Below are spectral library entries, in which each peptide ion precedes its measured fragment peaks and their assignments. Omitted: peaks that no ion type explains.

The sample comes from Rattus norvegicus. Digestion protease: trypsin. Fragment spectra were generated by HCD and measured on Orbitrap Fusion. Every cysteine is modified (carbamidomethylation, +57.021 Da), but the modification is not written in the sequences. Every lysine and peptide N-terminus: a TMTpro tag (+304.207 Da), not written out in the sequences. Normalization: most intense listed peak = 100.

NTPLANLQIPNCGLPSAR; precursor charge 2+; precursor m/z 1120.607
[175.119, 26] y1
[212.103, 6] int(PN)
[282.181, 5] int(PLA)
[305.214, 28] tag ion
[372.133, 5] int(PNC)
[391.262, 11] a1
[396.223, 7] int(PLAN)
[413.214, 22] y4-NH3
[419.257, 81] b1
[429.155, 10] int(PNCG)
[430.241, 39] y4
[492.310, 40] a2
[502.294, 7] b2-H2O
[520.305, 68] b2
[542.238, 18] int(PNCGL)
[543.325, 6] y5
[600.346, 13] y6
[637.366, 9] int(PLANLQ)
[702.446, 19] a4
[730.441, 31] b4
[760.376, 6] y7
[801.479, 22] b5
[874.417, 5] y8
[915.521, 23] b6
[954.445, 13] y9-NH3
[971.472, 100] y9
[1028.605, 17] b7
[1084.555, 22] y10
[1111.606, 8] precursor-H2O(2+)
[1112.098, 20] precursor-NH3(2+)
[1139.637, 7] b8-NH3
[1156.663, 27] b8
[1195.593, 9] y11-NH3
[1212.614, 18] y11
[1269.747, 18] b9
[1325.698, 14] y12
[1422.717, 5] y13-NH3
[1439.742, 17] y13
[1510.778, 12] y14
[1720.915, 33] y16
[1821.962, 5] y17
Estimated confidence: 99%

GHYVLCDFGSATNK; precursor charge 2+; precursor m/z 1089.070
[273.135, 7] int(HY-CO)
[301.129, 8] int(HY)
[305.214, 53] tag ion
[334.240, 7] a1
[362.236, 45] b1
[400.198, 8] int(HYV)
[451.320, 57] y1
[471.300, 45] a2
[499.295, 96] b2
[548.337, 4] y2-NH3
[565.362, 28] y2
[634.362, 38] a3
[662.358, 100] b3
[666.410, 36] y3
[733.431, 21] a4
[737.446, 13] y4
[761.426, 62] b4
[824.479, 8] y5
[825.484, 8] y5 13C
[846.515, 10] a5
[874.510, 28] b5
[881.501, 19] y6
[1028.570, 19] y7
[1029.571, 22] y7 13C
[1034.543, 4] b6
[1080.561, 6] precursor-NH3(2+)
[1143.597, 5] y8
[1149.567, 22] b7
[1150.571, 28] b7 13C
[1296.640, 5] b8
[1297.636, 8] b8 13C
[1303.627, 9] y9
[1304.633, 11] y9 13C
[1416.711, 5] y10
Estimated confidence: 99%

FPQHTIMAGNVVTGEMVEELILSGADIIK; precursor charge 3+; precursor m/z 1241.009
[288.119, 10] int(TGE)
[305.215, 16] tag ion
[329.181, 7] int(LSGA)
[424.288, 10] a1
[449.248, 10] b5-H2O(2+)
[451.320, 100] y1
[452.283, 48] b1
[458.254, 19] b5(2+)
[505.791, 8] b6-H2O(2+)
[514.795, 18] b6(2+)
[564.404, 58] y2
[580.316, 20] b7(2+)
[615.833, 24] b8(2+)
[644.346, 14] b9(2+)
[677.394, 18] b3
[677.487, 21] y3
[692.360, 8] b10-H2O(2+)
[701.366, 88] b10(2+)
[750.900, 61] b11(2+)
[792.513, 19] y4
[800.433, 38] b12(2+)
[800.936, 40] b12(2+) 13C
[814.451, 13] b4
[841.951, 9] b13-H2O(2+)
[842.456, 12] b13-H2O(2+) 13C
[863.550, 13] y5
[870.963, 8] b14-NH3(2+)
[915.500, 13] b5
[920.572, 40] y6
[935.481, 10] b15-NH3(2+)
[943.989, 17] b15(2+)
[1007.604, 38] y7
[1009.512, 15] b16(2+)
[1010.012, 26] b16(2+) 13C
[1028.582, 16] b6
[1059.045, 12] b17(2+)
[1120.689, 24] y8
[1123.563, 16] b18(2+)
[1159.625, 15] b7
[1188.087, 22] b19(2+)
[1230.656, 8] b8
[1233.773, 15] y9
Estimated confidence: 99%

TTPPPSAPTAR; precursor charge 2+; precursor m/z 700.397
[158.092, 15] y1-NH3
[175.119, 52] y1
[305.214, 27] tag ion
[378.268, 9] a1
[406.261, 48] b1
[427.229, 13] y4-NH3
[444.255, 18] y4
[450.233, 12] int(PPPSA)
[479.315, 9] a2
[489.298, 9] b2-H2O
[507.308, 56] b2
[515.293, 12] y5
[602.323, 7] y6
[779.403, 12] y8-NH3
[796.429, 29] y8
[876.455, 24] y9-NH3
[893.481, 100] y9
[956.533, 8] b7
[994.527, 30] y10
Estimated confidence: 99%